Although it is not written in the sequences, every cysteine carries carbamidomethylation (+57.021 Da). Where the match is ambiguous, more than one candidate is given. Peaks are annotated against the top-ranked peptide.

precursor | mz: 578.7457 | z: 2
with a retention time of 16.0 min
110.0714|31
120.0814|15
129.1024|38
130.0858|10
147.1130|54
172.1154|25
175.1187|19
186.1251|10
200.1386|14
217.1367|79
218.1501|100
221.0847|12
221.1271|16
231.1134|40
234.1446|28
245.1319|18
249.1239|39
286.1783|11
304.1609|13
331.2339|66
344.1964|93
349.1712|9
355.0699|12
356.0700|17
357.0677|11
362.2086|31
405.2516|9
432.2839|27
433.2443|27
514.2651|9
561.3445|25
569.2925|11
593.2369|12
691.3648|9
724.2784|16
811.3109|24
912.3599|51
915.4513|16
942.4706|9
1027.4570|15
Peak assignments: 129.1024: y1-H2O, 130.0858: y1-NH3, 147.1130: y1, 217.1367: a2, 234.1446: y2, 245.1319: b2, 349.1712: y3, 593.2369: y5, 724.2784: y6, 811.3109: y7, 912.3599: y8
ID: MLTSMDEDSK (high)
Calculated mass: 1155.4788 Da | Explained intensity: 32% | Bonds covered: 7 of 9 | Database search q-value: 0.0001 | Measured neutral mass: 1155.477 Da

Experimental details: Species sampled: Bos taurus. Experimental condition: strain: Holstein; material: rumen epithelium. The digestion used trypsin. The peptide ions were fragmented by HCD; the mass spectrometer was Q Exactive HF.